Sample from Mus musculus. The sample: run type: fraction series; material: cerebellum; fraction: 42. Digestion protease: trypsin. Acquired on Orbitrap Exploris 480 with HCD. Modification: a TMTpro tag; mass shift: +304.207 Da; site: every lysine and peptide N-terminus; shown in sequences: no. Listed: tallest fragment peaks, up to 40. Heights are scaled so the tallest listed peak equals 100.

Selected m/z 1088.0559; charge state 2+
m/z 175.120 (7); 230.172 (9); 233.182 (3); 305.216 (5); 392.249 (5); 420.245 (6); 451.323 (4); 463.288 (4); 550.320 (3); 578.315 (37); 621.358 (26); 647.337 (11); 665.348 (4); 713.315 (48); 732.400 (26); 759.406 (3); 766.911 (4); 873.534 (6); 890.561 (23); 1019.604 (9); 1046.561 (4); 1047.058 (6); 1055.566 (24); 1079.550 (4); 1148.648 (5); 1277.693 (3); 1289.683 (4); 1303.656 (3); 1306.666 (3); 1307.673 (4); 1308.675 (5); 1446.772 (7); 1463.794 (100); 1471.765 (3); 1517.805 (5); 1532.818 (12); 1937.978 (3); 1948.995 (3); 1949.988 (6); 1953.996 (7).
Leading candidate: DHSYQEEAAM[Oxidation]ELK [60%]
Precursor neutral mass: 2174.097 Da
What each peak is:
m/z 175.120 (7) ?; 230.172 (9) ?; 233.182 (3) ?; 305.216 (5) cleaved tag; 392.249 (5) a_1; 420.245 (6) b_1; 451.323 (4) y_1; 463.288 (4) ?; 550.320 (3) ?; 578.315 (37) ?; 621.358 (26) ?; 647.337 (11) ?; 665.348 (4) ?; 713.315 (48) ?; 732.400 (26) ?; 759.406 (3) ?; 766.911 (4) ?; 873.534 (6) ?; 890.561 (23) ?; 1019.604 (9) ?; 1046.561 (4) ?; 1047.058 (6) ?; 1055.566 (24) ?; 1079.550 (4) prec-NH3++; 1148.648 (5) ?; 1277.693 (3) ?; 1289.683 (4) ?; 1303.656 (3) ?; 1306.666 (3) ?; 1307.673 (4) ?; 1308.675 (5) ?; 1446.772 (7) ?; 1463.794 (100) ?; 1471.765 (3) ?; 1517.805 (5) ?; 1532.818 (12) ?; 1937.978 (3) ?; 1948.995 (3) ?; 1949.988 (6) ?; 1953.996 (7) ?.